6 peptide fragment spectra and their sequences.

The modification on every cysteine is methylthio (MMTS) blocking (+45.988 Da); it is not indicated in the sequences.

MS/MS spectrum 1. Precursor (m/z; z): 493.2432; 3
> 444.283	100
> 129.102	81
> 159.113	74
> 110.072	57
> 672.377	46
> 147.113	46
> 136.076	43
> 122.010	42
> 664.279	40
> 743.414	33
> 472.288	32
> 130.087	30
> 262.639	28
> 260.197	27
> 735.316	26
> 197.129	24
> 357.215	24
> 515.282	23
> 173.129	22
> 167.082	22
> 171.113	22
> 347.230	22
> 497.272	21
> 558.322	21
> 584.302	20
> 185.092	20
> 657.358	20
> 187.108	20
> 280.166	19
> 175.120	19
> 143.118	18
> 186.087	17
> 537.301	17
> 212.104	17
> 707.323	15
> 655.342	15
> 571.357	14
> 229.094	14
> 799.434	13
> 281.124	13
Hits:
1) KLDASCAANNPSLK (firm, 99%)
Calculated mass: 1476.7065 Da
Share of listed intensity explained: 56%
Bond coverage: 10 of 13
Peak identities: 444.283 y4, 129.102 y1-H2O, 672.377 y6, 147.113 y1, 664.279 b6, 743.414 y7, 130.087 y1-NH3, 260.197 y2, 735.316 b7, 357.215 b3, 515.282 b5, 167.082 internal PS-H2O, 347.230 y3, 497.272 b5-H2O, 558.322 y5, 185.092 internal PS, 186.087 internal AN, 212.104 internal NP, 707.323 a7, 655.342 y6-NH3, 229.094 internal NN

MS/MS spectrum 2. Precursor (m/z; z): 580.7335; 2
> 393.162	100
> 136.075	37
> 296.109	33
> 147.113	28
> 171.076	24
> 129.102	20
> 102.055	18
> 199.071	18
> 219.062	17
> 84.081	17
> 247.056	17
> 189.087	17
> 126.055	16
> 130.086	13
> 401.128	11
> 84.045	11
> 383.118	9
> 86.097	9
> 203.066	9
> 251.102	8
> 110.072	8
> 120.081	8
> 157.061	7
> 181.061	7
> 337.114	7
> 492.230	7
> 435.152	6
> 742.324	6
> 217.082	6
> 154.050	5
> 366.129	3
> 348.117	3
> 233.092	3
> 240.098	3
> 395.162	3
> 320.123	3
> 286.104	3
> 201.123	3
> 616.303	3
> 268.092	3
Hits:
1) ESSDYSVPCK (firm, 99%)
Calculated mass: 1159.4526 Da
Share of listed intensity explained: 76%
Bond coverage: 6 of 9
Peak identities: 393.162 y3, 136.075 immonium Y, 296.109 y2, 147.113 y1, 129.102 y1-H2O, 102.055 a1, 199.071 b2-H2O, 219.062 internal PC-CO, 84.081 immonium K-NH3, 247.056 internal PC, 189.087 a2, 130.086 y1-NH3, 401.128 b4-H2O, 84.045 immonium E-H2O, 203.066 internal SD, 251.102 internal YS, 492.230 y4, 742.324 y6, 217.082 b2, 366.129 internal SDY, 348.117 internal SDY-H2O, 233.092 internal YS-H2O, 286.104 b3-H2O

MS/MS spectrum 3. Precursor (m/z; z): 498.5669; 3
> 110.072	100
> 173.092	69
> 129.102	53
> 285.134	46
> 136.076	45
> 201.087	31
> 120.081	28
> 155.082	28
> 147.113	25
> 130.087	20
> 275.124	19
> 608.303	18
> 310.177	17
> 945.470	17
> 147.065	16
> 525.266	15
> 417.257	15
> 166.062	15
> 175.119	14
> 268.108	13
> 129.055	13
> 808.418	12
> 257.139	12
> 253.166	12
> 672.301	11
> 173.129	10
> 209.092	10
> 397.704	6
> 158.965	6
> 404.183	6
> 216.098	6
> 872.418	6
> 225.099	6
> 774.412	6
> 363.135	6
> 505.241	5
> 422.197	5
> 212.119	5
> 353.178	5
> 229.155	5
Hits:
1) AEFHHSIM[Oxidation]SQYK (firm, 99%)
Calculated mass: 1492.6769 Da
Share of listed intensity explained: 73%
Bond coverage: 7 of 11
Peak identities: 110.072 immonium H, 173.092 a2, 129.102 y1-H2O, 285.134 internal FH, 136.076 immonium Y, 201.087 b2, 120.081 immonium F, 147.113 y1, 130.087 y1-NH3, 275.124 internal HH, 608.303 y5-CH4SO, 310.177 y2, 525.266 y4, 808.418 y7-CH4SO, 257.139 internal FH-CO, 672.301 y5, 216.098 internal SQ, 872.418 y7, 225.099 internal HS, 363.135 internal M[Oxidation]SQ, 505.241 y8^2+

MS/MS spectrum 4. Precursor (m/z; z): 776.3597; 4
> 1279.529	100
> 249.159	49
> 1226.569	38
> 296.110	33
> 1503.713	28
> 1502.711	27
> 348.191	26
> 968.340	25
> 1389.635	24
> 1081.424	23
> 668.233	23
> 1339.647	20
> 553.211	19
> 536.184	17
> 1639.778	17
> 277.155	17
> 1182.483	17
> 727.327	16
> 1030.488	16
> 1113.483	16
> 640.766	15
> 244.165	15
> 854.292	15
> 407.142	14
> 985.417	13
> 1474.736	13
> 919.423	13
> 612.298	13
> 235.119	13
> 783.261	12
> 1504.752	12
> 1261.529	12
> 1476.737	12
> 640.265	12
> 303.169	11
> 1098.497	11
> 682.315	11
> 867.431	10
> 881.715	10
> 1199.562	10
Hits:
1) ALYLQQRPEDETELHPTLNADDQECK (good, 90%)
Calculated mass: 3101.4070 Da
Share of listed intensity explained: 59%
Bond coverage: 11 of 25
Peak identities: 1279.529 y11, 249.159 internal LY-CO, 296.110 y2, 348.191 b3, 968.340 y8, 1081.424 y9, 668.233 y5, 1339.647 b23^2+, 553.211 y4, 536.184 y4-NH3, 277.155 internal LY, 1182.483 y10, 640.766 y11^2+ M+1, 854.292 y7, 407.142 y3-H2O, 612.298 internal PTLNAD, 235.119 internal HP, 783.261 y6, 1261.529 y11-H2O, 640.265 y11^2+

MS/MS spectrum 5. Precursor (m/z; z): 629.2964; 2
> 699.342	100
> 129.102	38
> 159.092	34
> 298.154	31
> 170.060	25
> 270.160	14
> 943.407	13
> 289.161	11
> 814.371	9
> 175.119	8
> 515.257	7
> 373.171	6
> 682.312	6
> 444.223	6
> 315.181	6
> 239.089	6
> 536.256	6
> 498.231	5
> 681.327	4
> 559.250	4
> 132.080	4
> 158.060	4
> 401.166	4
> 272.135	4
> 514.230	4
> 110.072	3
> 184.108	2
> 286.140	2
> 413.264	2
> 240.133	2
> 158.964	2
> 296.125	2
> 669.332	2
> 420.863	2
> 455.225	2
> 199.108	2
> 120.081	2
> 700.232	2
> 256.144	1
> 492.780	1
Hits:
1) WKEDPSPENR (firm, 99%)
Calculated mass: 1256.5786 Da
Share of listed intensity explained: 68%
Bond coverage: 7 of 9
Peak identities: 699.342 y6, 159.092 immonium W, 298.154 b2-NH3, 943.407 y8, 289.161 y2, 814.371 y7, 175.119 y1, 515.257 y4, 373.171 internal KED, 682.312 y6-NH3, 444.223 b3, 315.181 b2, 536.256 y9^2+, 498.231 y4-NH3, 681.327 y6-H2O, 559.250 b4, 272.135 y2-NH3

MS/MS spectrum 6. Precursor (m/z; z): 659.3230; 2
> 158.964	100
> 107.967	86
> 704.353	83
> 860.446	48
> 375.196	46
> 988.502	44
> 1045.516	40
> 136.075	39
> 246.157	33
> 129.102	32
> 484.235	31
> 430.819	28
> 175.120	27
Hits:
1) AGGSGGAGVTLDEAR (firm, 99%)
Calculated mass: 1316.6321 Da
Share of listed intensity explained: 50%
Bond coverage: 7 of 14
Peak identities: 704.353 y6, 860.446 y8, 375.196 y3, 988.502 y10, 1045.516 y11, 246.157 y2, 175.120 y1

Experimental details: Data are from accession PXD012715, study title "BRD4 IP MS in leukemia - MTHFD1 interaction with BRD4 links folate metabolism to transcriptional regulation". The sample was taken from Homo sapiens. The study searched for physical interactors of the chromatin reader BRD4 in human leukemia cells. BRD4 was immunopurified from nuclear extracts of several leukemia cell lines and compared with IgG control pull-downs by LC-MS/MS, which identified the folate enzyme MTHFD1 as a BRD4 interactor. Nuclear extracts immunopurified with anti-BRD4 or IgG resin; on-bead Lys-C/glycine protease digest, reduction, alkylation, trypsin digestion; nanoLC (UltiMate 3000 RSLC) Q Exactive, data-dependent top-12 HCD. The sample: strain: MV4-11; material: nuclear extract of leukemia cells; treatment: anti-BRD4 pull-down; extract: BRD4 immunopurification, on-bead digest. The peptides come from proteins digested with trypsin. Measured on Q Exactive (HCD).